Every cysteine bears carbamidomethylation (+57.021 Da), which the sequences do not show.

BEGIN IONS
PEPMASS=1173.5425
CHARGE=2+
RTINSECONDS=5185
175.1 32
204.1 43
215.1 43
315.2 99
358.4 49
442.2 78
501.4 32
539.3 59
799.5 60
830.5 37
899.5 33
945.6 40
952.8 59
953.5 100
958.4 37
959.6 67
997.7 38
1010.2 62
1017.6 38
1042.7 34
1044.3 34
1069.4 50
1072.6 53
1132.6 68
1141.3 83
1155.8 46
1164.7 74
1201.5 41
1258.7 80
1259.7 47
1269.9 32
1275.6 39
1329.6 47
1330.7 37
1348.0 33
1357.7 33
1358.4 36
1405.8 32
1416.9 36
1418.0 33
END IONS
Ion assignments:
b2	215.1
y3	315.2
b4	442.2
y5	501.4
b5	539.3
b7	799.5
y9	830.5
y10	959.6
y20^2	1010.2
b9	1017.6
y11	1072.6
p-H2O^2	1164.7
y12	1201.5
y13	1258.7
y13 iso1	1259.7
y14	1329.6
y14 iso1	1330.7
y15	1416.9
y15 iso1	1418.0
Rank 1: [+26.0157]-MGINPIM[+15.9949]MSAGELESGNAGEPAK
Est. probability: 80%
Could also be: [+26.0157]-MGINPIMM[+15.9949]SAGELESGNAGEPAK 5%
Neutral mass: 2345.070 Da

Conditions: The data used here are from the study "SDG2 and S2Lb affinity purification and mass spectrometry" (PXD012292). Taxonomy: Arabidopsis thaliana. The proteins were cleaved with trypsin. Instrument for these spectra: Orbitrap Fusion. Fragment m/z values are accurate only to about 0.5.